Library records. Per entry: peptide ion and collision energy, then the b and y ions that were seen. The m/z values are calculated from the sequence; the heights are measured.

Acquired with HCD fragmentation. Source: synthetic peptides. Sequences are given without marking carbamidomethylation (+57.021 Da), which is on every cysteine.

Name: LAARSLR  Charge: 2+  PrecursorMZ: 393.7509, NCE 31
(175.119, 100) "y1",
(185.128, 38) "b2",
(266.172, 3) "y4^2+",
(288.203, 11) "y2",
(301.690, 14) "y5^2+",
(337.209, 25) "y6^2+",
(375.235, 28) "y3",
(412.267, 11) "b4",
(499.299, 23) "b5",
(602.373, 4) "y5",
(612.383, 27) "b6",
(673.410, 7) "y6"

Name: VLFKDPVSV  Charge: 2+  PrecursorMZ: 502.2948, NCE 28
(118.086, 25) "y1",
(205.118, 94) "y2",
(213.160, 42) "b2",
(350.705, 4) "b6^2+",
(360.228, 4) "b3",
(401.239, 20) "y4",
(488.323, 6) "b4",
(516.266, 8) "y5",
(603.350, 29) "b5",
(644.361, 12) "y6",
(700.403, 24) "b6",
(791.430, 100) "y7",
(799.471, 51) "b7",
(886.503, 19) "b8",
(904.514, 17) "y8"

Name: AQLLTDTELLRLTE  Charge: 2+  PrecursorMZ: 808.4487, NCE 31
(200.103, 100) "b2",
(249.108, 3) "y2",
(313.187, 71) "b3",
(426.271, 6) "b4",
(518.293, 17) "y4",
(527.319, 3) "b5",
(631.377, 11) "y5",
(743.393, 1) "b7",
(744.461, 12) "y6",
(872.436, 2) "b8",
(873.504, 10) "y7",
(974.552, 21) "y8",
(985.520, 2) "b9",
(1089.579, 26) "y9",
(1190.626, 64) "y10",
(1254.705, 2) "b11",
(1303.710, 35) "y11",
(1416.794, 22) "y12"